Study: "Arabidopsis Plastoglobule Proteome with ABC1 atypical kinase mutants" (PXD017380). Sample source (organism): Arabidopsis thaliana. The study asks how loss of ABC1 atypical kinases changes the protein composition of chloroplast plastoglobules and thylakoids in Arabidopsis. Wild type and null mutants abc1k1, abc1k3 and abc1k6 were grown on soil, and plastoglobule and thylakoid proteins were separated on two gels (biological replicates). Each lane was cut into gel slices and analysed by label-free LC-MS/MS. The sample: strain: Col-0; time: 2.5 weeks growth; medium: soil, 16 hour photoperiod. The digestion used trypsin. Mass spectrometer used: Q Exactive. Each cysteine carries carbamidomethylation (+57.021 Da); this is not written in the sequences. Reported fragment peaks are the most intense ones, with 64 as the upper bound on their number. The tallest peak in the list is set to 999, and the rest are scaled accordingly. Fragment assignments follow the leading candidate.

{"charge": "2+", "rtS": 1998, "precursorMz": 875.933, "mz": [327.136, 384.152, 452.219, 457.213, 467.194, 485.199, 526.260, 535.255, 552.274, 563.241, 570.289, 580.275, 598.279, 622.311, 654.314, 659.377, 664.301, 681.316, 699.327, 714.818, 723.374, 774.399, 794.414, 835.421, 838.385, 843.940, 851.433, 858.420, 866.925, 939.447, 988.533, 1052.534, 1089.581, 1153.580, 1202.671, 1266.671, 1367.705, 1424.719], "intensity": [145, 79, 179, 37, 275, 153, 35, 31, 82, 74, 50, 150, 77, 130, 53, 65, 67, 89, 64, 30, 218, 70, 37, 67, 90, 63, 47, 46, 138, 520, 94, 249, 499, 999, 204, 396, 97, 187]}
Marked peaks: 452.219 is y4, 622.311 is y6, 723.374 is y7, 838.385 is y8, 939.447 is y9, 1052.534 is y10, 1153.580 is y11, 1266.671 is y12, 1367.705 is y13, 1424.719 is y14, 327.136 is b3, 384.152 is b4, 485.199 is b5, 598.279 is b6, 699.327 is b7, 659.377 is y7-CH4SO, 774.399 is y8-CH4SO, 988.533 is y10-CH4SO, 1089.581 is y11-CH4SO, 1202.671 is y12-CH4SO, 467.194 is b5-H2O, 580.275 is b6-H2O, 681.316 is b7-H2O, 794.414 is b8-H2O, 570.289 is a6, 866.925 is p-H2O²⁺
Call: PDNGTITITDTGIGM(ox)TK (99%)
Chemical formula: C72H123N19O29S; Matched intensity: 89%; Bonds covered: 10 of 16; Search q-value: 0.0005; Precursor neutral mass: 1749.851 Da; Order taken from the database: P1-N3, G12-I13, G14-K17